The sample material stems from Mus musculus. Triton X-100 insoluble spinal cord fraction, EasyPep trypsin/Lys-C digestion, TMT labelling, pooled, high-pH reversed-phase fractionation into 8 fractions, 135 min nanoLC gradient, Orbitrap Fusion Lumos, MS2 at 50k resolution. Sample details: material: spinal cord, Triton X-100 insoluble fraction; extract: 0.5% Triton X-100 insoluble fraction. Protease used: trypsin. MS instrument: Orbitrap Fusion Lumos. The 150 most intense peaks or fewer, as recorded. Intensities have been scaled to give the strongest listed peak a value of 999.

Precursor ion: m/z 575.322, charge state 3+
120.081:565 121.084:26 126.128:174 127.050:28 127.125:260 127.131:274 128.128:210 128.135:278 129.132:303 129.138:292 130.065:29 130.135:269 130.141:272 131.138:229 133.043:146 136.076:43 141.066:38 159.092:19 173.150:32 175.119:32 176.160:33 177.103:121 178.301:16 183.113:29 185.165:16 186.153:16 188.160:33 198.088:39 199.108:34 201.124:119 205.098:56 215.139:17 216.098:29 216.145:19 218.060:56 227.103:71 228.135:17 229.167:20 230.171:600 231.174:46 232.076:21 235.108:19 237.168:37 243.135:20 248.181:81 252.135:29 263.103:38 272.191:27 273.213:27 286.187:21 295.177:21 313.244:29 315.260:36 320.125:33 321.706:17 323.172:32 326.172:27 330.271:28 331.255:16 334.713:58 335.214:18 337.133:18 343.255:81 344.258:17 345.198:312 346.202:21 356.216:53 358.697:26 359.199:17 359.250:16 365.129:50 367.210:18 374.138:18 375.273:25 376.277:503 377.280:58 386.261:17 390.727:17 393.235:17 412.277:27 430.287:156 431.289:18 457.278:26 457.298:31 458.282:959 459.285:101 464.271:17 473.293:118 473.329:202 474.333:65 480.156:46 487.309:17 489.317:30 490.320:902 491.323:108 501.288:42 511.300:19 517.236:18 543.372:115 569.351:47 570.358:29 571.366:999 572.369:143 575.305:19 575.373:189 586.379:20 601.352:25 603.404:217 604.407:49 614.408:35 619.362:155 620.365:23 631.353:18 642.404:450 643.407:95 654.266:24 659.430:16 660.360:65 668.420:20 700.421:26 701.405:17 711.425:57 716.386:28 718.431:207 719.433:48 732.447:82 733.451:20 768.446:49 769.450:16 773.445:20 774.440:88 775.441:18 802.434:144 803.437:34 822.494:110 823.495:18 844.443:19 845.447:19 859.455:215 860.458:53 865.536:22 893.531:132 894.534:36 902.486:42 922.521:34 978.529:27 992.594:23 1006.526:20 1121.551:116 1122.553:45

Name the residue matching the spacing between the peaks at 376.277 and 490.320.
With a residue mass of 114.043, asparagine (N) matches the gap of 114.043.

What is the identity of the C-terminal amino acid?
K, lysine.

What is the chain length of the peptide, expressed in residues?
Its length is 11 residues.

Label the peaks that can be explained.
| m/z | ion |
|---|---|
| 376.277 | y1 +K[+229.1629] |
| 490.320 | y2 +N |
| 603.404 | y3 +I |
| 718.431 | y4 +D |
| 922.521 | y6 +GF |
| 345.198 | b1 +[+229.1629]-D |
| 458.282 | b2 +I |
| 571.366 | b3 +I |
| 642.404 | b4 +A |
| 802.434 | b5 +C[+57.0215] |
| 859.455 | b6 +G |
| 1006.526 | b7 +F |
| 1121.551 | b8 +D |
| 359.250 | y1-NH3 |
| 473.293 | y2-NH3 |
| 586.379 | y3-NH3 |
| 700.421 | y4-H2O |
| 701.405 | y4-NH3 |
| 430.287 | a2 |
| 543.372 | a3 |
| 614.408 | a4 |
| 774.440 | a5 |
| 978.529 | a7 |
| 177.103 | GF-CO internal |
| 205.098 | GF internal |
| 218.060 | C[+57.0215]G internal |
| 228.135 | IN internal |
| 232.076 | AC[+57.0215] internal |
| 235.108 | FD-CO internal |
| 263.103 | FD internal |
| 320.125 | GFD internal |
| 365.129 | C[+57.0215]GF internal |
| 480.156 | C[+57.0215]GFD internal |
| 120.081 | imm F |
| 133.043 | imm C(cam) |
| 230.171 | whole tag |
| 126.128 | tag reporter |
| 127.125 | tag reporter |
| 127.131 | tag reporter |
| 128.128 | tag reporter |
| 128.135 | tag reporter |
| 129.132 | tag reporter |
| 129.138 | tag reporter |
| 130.135 | tag reporter |
| 130.141 | tag reporter |
| 131.138 | tag reporter |
| 121.084 | imm F isotope |
| 231.174 | whole tag isotope |
| 346.202 | b1 isotope |
| 377.280 | y1 isotope |
| 431.289 | a2 isotope |
| 459.285 | b2 isotope |
| 491.323 | y2 isotope |
| 572.369 | b3 isotope |
| 604.407 | y3 isotope |
| 643.407 | b4 isotope |
| 719.433 | y4 isotope |
| 775.441 | a5 isotope |
| 803.437 | b5 isotope |
| 860.458 | b6 isotope |
| 1122.553 | b8 isotope |

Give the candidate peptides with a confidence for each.
[+229.1629]-DIIAC[+57.0215]GFDINK[+229.1629]
Confidence in the match: firm, 99%
Apparently also in the isolation window: [+229.1629]-IDIPPGAVLENK[+229.1629], 3+, precursor 575.35. Ions: y3 619.362, b4 668.420, y4 732.447, b6 822.494, b7 893.531, b8 992.594